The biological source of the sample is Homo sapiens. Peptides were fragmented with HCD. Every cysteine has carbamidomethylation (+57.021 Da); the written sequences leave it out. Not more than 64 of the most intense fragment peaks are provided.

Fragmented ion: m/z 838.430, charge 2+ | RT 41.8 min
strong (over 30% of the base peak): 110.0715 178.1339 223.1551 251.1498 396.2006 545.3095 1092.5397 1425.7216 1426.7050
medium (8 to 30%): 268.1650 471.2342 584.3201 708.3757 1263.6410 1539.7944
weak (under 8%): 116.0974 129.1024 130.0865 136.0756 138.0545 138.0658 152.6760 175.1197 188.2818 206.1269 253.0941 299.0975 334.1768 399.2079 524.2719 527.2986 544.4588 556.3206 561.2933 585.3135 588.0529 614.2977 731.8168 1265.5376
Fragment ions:
imm(H): 110.07
y1-H2O: 129.10
y1-NH3: 130.09
imm(Y): 136.08
a2: 223.16
b2: 251.15
int. GLP: 268.17
int. IYG: 334.18
b3-H2O: 396.20
int. PGLM: 399.21
b4: 471.23
y5: 545.31
a5: 556.32
b5: 584.32
y6: 708.38
y10: 1092.54
y13: 1425.72
Sequence: HIYGLPTGEYPGLMK
Confidence: probable, 90%
Modifications: none
Chemical formula: C78H118N18O21S
Theoretical neutral mass: 1674.8440 Da
Matched intensity: 74%
Bonds covered: 5 of 14
Organism: Homo sapiens
Precursor neutral mass: 1674.845 Da